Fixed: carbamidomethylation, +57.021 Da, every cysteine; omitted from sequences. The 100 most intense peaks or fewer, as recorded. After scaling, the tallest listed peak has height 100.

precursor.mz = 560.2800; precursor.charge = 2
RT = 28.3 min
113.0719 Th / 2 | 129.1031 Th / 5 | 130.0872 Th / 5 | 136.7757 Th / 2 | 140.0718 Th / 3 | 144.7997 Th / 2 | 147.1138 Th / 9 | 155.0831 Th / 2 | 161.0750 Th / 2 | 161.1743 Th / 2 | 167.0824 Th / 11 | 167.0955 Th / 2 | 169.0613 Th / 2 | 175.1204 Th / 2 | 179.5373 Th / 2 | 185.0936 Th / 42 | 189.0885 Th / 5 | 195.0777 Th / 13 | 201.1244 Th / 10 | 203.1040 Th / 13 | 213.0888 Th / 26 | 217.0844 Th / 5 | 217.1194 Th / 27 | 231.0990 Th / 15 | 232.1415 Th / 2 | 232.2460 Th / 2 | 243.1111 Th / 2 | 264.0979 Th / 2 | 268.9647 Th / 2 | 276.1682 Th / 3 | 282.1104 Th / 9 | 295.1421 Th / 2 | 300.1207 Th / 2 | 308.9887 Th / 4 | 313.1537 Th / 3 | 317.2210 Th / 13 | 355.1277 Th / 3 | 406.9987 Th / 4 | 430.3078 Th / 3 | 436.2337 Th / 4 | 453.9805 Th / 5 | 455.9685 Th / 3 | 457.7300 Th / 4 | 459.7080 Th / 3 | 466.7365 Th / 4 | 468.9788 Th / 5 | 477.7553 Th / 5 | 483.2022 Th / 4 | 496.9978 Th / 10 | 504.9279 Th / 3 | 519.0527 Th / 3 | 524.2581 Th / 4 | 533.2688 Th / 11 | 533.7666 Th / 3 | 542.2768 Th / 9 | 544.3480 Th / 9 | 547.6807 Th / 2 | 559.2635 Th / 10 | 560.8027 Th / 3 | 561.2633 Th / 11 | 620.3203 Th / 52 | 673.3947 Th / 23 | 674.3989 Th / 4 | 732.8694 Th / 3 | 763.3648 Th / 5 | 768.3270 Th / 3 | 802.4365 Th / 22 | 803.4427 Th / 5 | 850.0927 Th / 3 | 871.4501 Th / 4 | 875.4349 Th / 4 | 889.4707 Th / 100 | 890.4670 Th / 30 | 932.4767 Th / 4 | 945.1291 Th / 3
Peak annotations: 129.10 [y1-H2O]; 130.09 [y1-NH3]; 147.11 [y1]; 189.09 [int TS]; 203.10 [a2]; 213.09 [b2-H2O]; 217.08 [int SE]; 231.10 [b2]; 300.12 [b3-H2O]; 317.22 [y3]; 430.31 [y4]; 436.23 [y8-H2O^2]; 544.35 [y5]; 673.39 [y6]; 674.40 [y6+i]; 802.44 [y7]; 803.44 [y7+i]; 889.47 [y8]; 890.47 [y8+i]
Peptide candidates:
#1 [+42.0106]-STSEENIGIK (prob. 90%)
PTMs: acetylation on the N-terminus
Calculated mass: 1118.5455 Da
Precursor mass error: -0.1 ppm
Share of listed intensity explained: 46%
Bonds covered: 7 of 9
Source protein: Glomulin (GLMN, Q92990)
Neutral mass: 1118.545 Da
Order not fixed by the main ion series: S1-T2, G8-I9

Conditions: Sample: Homo sapiens. Protease for the digest: trypsin. Fragment ions were generated by HCD.